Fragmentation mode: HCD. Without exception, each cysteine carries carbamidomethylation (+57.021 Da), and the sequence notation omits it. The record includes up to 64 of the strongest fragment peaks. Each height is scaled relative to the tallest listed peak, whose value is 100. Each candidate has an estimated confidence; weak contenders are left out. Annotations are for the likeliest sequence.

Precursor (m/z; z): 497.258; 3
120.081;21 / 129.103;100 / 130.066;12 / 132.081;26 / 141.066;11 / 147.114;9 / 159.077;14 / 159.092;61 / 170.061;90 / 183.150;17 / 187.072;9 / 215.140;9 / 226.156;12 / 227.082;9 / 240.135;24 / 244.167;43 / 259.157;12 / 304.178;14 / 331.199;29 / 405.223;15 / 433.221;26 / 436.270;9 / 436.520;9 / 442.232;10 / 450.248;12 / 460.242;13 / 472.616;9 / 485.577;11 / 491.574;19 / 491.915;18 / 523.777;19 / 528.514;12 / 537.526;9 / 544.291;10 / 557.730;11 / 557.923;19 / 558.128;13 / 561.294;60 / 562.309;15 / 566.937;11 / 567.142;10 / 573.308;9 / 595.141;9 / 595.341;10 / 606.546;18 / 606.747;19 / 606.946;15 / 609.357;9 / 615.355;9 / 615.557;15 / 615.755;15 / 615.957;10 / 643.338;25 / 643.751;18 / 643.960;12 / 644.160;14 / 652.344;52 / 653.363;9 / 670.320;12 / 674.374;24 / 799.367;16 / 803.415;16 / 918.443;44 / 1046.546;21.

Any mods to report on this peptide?
None.

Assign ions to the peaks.
147.11 y1 +K, 244.17 y2 +P, 331.20 y3 +S, 460.24 y4 +E, 561.29 y5 +T, 674.37 y6 +L, 803.42 y7 +E, 918.44 y8 +D, 1046.55 y9 +K, 523.78 y9 2+, 573.31 y10 2+ +V, 652.34 y12 2+ +GT, 129.10 y1-H2O, 226.16 y2-H2O, 442.23 y4-H2O, 643.34 y12-H2O 2+, 670.32 b6-NH3, 799.37 b7-NH3, 159.09 imm. W

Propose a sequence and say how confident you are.
WGTVKDELTESPK
Certainty: 99%

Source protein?
SERPINE1 mRNA-binding protein 1 (SERBP1, Q8NC51), residues 224 to 236.

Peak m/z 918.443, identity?
m/z: 918.443 | Ion: y8 | Description: the last 8 residues (DELTESPK), charge 1+

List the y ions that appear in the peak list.
y1, y2, y3, y4, y5, y6, y7, y8, y9, y10 and y12.